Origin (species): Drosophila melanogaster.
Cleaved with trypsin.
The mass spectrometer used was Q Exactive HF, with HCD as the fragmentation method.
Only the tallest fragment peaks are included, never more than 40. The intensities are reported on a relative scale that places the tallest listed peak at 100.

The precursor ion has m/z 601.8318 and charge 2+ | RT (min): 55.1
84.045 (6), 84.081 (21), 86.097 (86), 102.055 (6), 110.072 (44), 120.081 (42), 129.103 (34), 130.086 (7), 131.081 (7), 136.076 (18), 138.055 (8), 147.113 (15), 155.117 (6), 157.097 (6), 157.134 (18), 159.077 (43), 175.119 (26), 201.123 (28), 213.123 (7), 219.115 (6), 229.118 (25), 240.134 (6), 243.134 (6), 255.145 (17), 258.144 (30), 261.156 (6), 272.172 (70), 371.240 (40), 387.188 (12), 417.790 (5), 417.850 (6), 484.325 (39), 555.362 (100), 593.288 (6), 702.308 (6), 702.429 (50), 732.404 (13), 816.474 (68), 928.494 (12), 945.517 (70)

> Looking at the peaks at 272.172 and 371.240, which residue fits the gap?
The step is 99.068; valine (V) has residue mass 99.068 and matches it.

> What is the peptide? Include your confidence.
TGVENFAIVPR (confidence 99%)

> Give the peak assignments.
ion	m/z
immonium E-H2O	84.045
immonium L/I	86.097
immonium E	102.055
immonium F	120.081
int GV-CO	129.103
a2+	131.081
int GV	157.097
b2+	159.077
y1+	175.119
int VE-CO	201.123
int FA	219.115
int VE	229.118
b3-H2O+	240.134
y2-NH3+	255.145
b3+	258.144
y2+	272.172
y3+	371.240
b4+	387.188
y4+	484.325
y5+	555.362
b7-NH3+	702.308
y6+	702.429
y7+	816.474
y8-NH3+	928.494
y8+	945.517

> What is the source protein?
Xaa-Pro dipeptidase (Dip-C, Q9VG79), residues 464 to 474.